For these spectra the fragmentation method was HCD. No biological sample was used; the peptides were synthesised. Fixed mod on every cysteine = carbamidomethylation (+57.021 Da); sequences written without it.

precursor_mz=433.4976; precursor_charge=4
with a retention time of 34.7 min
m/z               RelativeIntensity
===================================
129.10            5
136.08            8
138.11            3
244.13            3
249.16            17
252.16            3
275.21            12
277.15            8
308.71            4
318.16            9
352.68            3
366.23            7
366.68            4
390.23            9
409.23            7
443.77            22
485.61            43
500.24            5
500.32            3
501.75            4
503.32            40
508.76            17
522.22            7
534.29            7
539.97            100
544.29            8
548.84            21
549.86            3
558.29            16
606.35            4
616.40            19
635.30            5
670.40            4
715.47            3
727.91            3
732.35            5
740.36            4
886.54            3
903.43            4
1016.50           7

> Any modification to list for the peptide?
No, there is none to report.

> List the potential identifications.
IYDKDPLGNVLIDKK
Reliability: 0.99

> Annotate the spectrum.
y1-18 (129.10) | imm. Y (136.08) | y2^2 (138.11) | int DK (244.13) | a2 (249.16) | y4^2 (252.16) | y2 (275.21) | b2 (277.15) | y5^2 (308.71) | b5^2 (318.16) | y10^3 (366.23) | b6^2 (366.68) | y3 (390.23) | y8^2 (443.77) | y13^3 (485.61) | b9-17^2 (500.24) | y9^2 (500.32) | y4 (503.32) | b9^2 (508.76) | int YDKD (522.22) | y14^3 (539.97) | y10^2 (548.84) | b10^2 (558.29) | y11^2 (606.35) | y5 (616.40) | b5 (635.30) | y12^2 (670.40) | y6 (715.47) | y13^2 (727.91) | b6 (732.35) | y8 (886.54) | b9 (1016.50)

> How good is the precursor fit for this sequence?
The deviation from the calculated m/z of 433.4976 is -0.1 ppm.

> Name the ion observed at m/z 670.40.
That's y12^2 at m/z 670.40, in other words the last 12 residues (KDPLGNVLIDKK), charge 2+.